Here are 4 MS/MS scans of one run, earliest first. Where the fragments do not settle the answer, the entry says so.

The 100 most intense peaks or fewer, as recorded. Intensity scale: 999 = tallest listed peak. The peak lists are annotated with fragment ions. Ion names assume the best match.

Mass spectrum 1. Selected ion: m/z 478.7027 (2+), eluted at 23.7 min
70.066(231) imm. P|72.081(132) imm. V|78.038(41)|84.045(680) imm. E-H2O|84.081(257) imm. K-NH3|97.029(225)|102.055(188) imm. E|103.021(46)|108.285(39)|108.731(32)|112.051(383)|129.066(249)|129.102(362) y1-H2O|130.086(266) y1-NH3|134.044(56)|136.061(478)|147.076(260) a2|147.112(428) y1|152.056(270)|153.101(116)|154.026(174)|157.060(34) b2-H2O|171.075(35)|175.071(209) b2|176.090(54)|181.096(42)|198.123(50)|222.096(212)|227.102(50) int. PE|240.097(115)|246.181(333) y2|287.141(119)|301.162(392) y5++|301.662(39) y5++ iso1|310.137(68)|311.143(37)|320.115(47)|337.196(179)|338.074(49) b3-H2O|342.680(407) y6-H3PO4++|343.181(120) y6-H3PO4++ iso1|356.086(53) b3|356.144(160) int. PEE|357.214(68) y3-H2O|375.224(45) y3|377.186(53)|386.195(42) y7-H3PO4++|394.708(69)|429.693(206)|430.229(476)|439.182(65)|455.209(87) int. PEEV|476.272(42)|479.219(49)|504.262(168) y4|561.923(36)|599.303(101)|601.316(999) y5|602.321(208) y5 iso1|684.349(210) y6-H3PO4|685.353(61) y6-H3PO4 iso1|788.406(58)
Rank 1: SST[Phospho]PEEVK
Confidence in the match: 99%
Mods: phosphorylation on T3; Error: +0.9 ppm; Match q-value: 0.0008; Stretches of unproven order: none

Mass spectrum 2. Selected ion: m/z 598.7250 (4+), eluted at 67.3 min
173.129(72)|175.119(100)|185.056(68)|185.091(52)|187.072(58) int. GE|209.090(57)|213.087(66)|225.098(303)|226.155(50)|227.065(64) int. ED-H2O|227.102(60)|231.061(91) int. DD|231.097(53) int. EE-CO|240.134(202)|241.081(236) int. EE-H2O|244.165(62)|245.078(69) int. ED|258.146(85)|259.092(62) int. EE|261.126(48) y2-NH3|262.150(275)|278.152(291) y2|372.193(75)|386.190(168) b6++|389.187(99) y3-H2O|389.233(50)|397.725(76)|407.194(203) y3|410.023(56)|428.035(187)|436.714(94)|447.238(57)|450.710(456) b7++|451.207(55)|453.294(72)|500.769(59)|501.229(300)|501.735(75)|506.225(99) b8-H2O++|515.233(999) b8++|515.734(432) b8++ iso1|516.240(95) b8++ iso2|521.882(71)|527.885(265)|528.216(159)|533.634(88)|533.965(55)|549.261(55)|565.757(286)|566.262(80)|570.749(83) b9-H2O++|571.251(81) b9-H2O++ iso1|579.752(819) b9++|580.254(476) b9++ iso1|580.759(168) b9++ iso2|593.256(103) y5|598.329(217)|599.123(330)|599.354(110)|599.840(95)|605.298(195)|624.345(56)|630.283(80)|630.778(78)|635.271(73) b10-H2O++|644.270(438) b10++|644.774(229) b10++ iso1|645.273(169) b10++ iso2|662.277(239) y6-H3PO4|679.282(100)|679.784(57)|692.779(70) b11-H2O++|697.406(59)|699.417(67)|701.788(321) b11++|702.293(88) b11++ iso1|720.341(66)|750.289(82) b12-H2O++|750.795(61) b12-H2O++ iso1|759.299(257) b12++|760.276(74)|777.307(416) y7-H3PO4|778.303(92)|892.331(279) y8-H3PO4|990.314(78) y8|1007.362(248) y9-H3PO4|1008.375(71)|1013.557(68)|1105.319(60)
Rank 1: RRAEEEEEEEDDDS[Phospho]GEEMK
Confidence in the match: 99%
Mods: phosphorylation on S14; Error: +0.6 ppm; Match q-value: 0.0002; Stretches of unproven order: R1-E6, D13-S14, G15-E16, M18-K19

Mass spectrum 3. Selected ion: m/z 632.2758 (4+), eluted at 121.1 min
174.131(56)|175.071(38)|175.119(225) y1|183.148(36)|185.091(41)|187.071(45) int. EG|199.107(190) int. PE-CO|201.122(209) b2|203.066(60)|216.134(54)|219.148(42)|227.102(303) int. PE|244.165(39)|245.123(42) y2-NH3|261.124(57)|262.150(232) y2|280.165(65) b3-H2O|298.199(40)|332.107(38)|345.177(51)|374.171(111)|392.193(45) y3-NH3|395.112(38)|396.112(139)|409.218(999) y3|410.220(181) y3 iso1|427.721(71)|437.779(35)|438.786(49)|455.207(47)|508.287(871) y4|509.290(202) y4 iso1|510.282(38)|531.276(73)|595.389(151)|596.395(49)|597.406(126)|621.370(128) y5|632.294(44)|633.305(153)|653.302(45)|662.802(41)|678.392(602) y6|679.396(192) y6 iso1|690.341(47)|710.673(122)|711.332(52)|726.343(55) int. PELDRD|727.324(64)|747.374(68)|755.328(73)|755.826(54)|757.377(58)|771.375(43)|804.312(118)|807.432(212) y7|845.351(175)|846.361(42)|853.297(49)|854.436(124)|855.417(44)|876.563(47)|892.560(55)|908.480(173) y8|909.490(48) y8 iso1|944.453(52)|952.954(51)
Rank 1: SLPELDRDKS[Phospho]DS[Phospho]DTEGLVFSR
Confidence in the match: 60%
Next best: S[Phospho]LPELDRDKS[Phospho]DSDTEGLVFSR (15%); S[Phospho]LPELDRDKSDS[Phospho]DTEGLVFSR (15%)
The doubt is over which residue is modified.

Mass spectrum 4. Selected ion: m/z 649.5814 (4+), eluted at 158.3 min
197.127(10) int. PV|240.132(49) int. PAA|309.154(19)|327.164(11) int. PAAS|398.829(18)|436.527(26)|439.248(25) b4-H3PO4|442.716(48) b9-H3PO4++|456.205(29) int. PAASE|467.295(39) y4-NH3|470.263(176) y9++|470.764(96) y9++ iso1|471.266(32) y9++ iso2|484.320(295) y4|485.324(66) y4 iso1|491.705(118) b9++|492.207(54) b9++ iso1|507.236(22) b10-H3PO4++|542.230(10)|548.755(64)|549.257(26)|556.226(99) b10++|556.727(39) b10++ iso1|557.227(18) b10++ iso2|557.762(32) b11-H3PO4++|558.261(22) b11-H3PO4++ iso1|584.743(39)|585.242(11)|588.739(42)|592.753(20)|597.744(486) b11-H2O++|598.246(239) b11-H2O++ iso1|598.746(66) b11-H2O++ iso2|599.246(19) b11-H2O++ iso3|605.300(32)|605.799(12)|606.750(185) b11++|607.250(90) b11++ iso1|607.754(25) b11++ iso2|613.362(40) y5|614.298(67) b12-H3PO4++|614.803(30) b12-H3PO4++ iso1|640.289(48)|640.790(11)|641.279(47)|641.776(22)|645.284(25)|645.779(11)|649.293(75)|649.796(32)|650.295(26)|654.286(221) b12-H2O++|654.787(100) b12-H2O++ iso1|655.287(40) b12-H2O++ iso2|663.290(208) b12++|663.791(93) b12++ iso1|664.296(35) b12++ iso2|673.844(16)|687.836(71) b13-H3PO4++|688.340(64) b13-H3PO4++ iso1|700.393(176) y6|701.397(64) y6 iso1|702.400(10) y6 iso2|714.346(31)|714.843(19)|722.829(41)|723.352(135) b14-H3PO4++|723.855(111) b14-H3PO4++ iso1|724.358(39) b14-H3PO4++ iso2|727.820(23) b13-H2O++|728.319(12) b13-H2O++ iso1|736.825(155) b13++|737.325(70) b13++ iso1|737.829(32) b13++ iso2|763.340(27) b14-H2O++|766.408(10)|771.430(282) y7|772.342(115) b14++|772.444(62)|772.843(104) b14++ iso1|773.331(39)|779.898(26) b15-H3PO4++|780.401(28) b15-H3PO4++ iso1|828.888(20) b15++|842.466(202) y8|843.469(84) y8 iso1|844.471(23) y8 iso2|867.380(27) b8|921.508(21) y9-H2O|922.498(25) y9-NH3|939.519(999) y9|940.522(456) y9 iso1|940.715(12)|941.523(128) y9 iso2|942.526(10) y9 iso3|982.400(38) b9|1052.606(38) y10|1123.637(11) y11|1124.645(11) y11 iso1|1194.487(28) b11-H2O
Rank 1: RRGS[Phospho]SGSVDETLFALPAASEPVIR
Confidence in the match: 35%
Next best: RRGSS[Phospho]GSVDETLFALPAASEPVIR (35%); RRGSSGS[Phospho]VDETLFALPAASEPVIR (30%)
The doubt is over which residue is modified.
Protein match: Reticulon (RTN4, F6UZQ6)

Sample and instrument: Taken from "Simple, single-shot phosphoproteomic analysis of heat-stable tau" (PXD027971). The study's record names Macaca mulatta and Rattus norvegicus. The sample: material: dorsolateral prefrontal cortex; time: 15.5 years of age; age group: young; extract: heat-stable fraction, TiO2 phosphopeptide enrichment. For digestion, trypsin was used. Spectra from Q Exactive.